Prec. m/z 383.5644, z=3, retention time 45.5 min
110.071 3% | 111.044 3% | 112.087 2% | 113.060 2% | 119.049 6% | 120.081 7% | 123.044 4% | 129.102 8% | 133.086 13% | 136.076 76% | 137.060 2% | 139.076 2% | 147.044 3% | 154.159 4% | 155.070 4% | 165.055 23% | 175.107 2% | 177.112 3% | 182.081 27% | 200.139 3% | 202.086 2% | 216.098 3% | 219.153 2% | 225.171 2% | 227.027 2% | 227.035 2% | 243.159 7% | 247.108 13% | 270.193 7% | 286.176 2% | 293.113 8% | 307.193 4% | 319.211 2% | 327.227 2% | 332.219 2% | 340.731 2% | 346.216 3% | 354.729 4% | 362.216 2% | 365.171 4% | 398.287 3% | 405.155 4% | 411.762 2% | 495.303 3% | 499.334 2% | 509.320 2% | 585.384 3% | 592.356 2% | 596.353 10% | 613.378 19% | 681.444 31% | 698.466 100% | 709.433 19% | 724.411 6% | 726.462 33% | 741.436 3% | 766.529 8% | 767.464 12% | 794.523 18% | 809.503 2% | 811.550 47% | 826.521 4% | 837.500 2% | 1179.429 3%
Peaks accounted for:
mz,ion
182.081,y1+ +Y
270.193,b2+ +RL
398.287,b3+ +K
499.334,b4+ +T
613.378,b5+ +N
307.193,b5++
726.462,b6+ +I
293.113,y2-NH3+
596.353,b5-NH3+
709.433,b6-NH3+
354.729,b6-H2O++
411.762,b7-NH3++
585.384,a5+
698.466,a6+
112.087,imm. R-NH3
136.076,imm. Y
Suggested sequence: RLKTNILQY (prob. 99%)
Mods: none; Molecular formula: C52H89N15O14; Monoisotopic mass: 1147.6713 Da; Intensity explained: 52%; Measured neutral mass: 1147.671 Da; Residues the ladder does not order: R1-L2, L7-Q8

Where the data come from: Species of origin: Homo sapiens. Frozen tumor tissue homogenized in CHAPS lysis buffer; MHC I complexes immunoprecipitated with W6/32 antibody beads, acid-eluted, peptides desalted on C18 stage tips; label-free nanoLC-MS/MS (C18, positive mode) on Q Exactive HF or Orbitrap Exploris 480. Experimental condition: material: lung tumor tissue; clinical group: non-small cell lung carcinoma; extract: MHC class I immunoprecipitation (W6/32), eluted peptides. The workflow contained no protease digestion step.